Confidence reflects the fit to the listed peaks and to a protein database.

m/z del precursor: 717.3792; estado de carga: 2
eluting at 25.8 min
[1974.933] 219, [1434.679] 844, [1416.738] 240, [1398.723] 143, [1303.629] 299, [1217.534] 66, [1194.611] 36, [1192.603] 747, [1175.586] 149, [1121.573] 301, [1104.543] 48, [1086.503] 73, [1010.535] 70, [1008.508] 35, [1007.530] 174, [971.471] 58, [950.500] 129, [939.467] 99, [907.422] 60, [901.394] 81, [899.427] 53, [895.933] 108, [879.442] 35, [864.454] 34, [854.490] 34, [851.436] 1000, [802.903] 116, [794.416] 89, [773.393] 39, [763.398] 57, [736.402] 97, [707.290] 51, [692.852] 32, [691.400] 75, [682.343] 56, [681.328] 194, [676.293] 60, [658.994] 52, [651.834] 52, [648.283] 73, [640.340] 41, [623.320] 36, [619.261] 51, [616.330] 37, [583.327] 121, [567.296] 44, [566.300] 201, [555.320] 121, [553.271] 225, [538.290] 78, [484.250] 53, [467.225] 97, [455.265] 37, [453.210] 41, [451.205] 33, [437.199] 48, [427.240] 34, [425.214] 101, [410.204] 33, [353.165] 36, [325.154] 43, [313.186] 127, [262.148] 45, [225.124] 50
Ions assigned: y2 = 262.148 | y3 = 425.214 | y4 = 553.271 | y5 = 681.328 | y6 = 794.416 | y7 = 851.436 | y8 = 950.500 | y9 = 1007.530 | y10 = 1121.573 | y11 = 1192.603 | b3 = 313.186 | b5 = 484.250 | b6 = 583.327 | b7 = 640.340 | y10-NH3 = 1104.543 | y11-NH3 = 1175.586 | y12-NH3 = 1303.629 | y12-H2O++ = 651.834 | b2-NH3 = 225.124 | b4-NH3 = 410.204 | b5-NH3 = 467.225 | b6-NH3 = 566.300 | b7-NH3 = 623.320 | b8-NH3 = 736.402 | b9-NH3 = 864.454 | a6 = 555.320
Hits:
  LQANGVGLQQYSR, probability 0.99
Mods: none
Molecular formula: C61H100N20O20
Calculated monoisotopic mass: 1432.7423 Da
Precursor mass error: +1.1 ppm
Bond coverage: 10 of 12
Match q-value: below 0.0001
Neutral mass: 1432.744 Da
Order taken from the database: L1-Q2, S12-R13

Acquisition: The sample comes from Flavobacterium johnsoniae. Enzymatic digestion was performed using trypsin. Analysis was carried out on timsTOF Pro.